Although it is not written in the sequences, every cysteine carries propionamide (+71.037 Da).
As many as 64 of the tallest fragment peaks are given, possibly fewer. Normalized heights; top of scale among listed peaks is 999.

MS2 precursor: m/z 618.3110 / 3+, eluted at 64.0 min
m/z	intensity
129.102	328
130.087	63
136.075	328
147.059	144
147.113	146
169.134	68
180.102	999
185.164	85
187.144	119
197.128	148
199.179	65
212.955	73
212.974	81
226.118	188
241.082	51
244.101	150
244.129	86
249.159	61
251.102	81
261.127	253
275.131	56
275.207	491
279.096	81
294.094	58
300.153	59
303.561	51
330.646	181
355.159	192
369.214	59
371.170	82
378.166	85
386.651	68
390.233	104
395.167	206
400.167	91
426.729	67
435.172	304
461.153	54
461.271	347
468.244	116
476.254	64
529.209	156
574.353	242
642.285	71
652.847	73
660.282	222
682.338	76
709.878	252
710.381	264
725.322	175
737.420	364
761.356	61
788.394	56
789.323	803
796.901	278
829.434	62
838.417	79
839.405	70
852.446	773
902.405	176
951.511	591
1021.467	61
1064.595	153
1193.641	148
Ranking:
- LM(+15.99)CPQEIVDYIADKK, probability 99%
Modified residues: oxidation on M2; Error: +0.1 ppm; Matched intensity: 73%; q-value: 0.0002; Measured neutral mass: 1851.911 Da; Residues whose order the peaks leave open: L1-M2, P4-Q5
Matched peaks: 129.102 -> y1-H2O, 130.087 -> y1-NH3, 136.075 -> Y immonium, 147.113 -> y1, 197.128 -> b2-CH4SO, 226.118 -> internal PQ, 244.129 -> internal DK, 251.102 -> internal DY-CO, 261.127 -> b2, 275.207 -> y2, 279.096 -> internal DY, 300.153 -> internal IAD, 355.159 -> internal PQE, 369.214 -> y6(2+), 378.166 -> internal VDY, 390.233 -> y3, 400.167 -> internal CPQ, 426.729 -> y7(2+), 435.172 -> b3, 461.271 -> y4, 468.244 -> internal PQEI, 529.209 -> internal CPQE, 574.353 -> y5, 660.282 -> b5, 682.338 -> internal PQEIVD, 709.878 -> y12(2+), 710.381 -> y12(2+) M+1, 725.322 -> b6-CH4SO, 737.420 -> y6, 788.394 -> y13-NH3(2+), 789.323 -> b6, 796.901 -> y13(2+), 838.417 -> b7-CH4SO, 852.446 -> y7, 902.405 -> b7, 951.511 -> y8, 1064.595 -> y9, 1193.641 -> y10

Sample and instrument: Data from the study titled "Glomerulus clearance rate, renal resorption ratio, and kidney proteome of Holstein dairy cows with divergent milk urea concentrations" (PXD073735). Material from Bos taurus was analysed. Conditions of this sample: strain: German Holstein; material: kidney cortex and medulla; medium: total mixed ration, 15% crude protein. Digestion protease: trypsin. Acquisition was done on Q Exactive HF.